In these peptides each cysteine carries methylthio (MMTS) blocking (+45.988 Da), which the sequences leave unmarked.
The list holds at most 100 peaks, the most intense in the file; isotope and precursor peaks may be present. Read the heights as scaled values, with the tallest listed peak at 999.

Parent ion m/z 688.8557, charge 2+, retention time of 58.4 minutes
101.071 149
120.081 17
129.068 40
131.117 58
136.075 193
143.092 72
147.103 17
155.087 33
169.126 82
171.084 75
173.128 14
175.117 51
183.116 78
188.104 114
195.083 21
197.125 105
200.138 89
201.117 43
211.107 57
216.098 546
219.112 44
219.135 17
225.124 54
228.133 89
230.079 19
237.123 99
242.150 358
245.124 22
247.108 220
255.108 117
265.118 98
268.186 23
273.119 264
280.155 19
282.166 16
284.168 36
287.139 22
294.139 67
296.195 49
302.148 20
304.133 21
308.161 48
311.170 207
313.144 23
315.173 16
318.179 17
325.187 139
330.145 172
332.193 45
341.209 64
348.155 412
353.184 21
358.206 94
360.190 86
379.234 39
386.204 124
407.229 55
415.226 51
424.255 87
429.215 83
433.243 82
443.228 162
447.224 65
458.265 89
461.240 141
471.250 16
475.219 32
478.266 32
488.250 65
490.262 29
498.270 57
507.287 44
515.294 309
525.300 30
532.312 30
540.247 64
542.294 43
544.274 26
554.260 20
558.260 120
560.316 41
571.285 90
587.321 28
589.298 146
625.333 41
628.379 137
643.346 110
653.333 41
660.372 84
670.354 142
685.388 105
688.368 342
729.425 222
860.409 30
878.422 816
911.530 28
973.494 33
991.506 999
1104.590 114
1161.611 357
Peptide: NTGIICTIGPVSR 99%
Explained intensity: 41%
Bonds covered: 8 of 12
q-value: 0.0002
Neutral mass: 1375.697 Da
Peak assignments: y1 = 175.117; a2 = 188.104; b2 = 216.098; a3 = 245.124; b3-H2O = 255.108; b3 = 273.119; a4 = 358.206; b4 = 386.204; y5-NH3 = 498.270; y5 = 515.294; y6 = 628.379; y7 = 729.425; y8-H2O = 860.409; y8 = 878.422; y9-H2O = 973.494; y9 = 991.506; y10 = 1104.590; y11 = 1161.611

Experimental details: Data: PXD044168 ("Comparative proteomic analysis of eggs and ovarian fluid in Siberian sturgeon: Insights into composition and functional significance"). The biological material was derived from Acipenser baerii. Comparative proteomic study of eggs and ovarian fluid collected from the same five hormonally stimulated Siberian sturgeon females in the spawning season. The aim was to characterise the protein composition of both materials and identify differentially abundant proteins and their functions. Proteolysis: trypsin. The experiment used Orbitrap Exploris 480 as its mass spectrometer.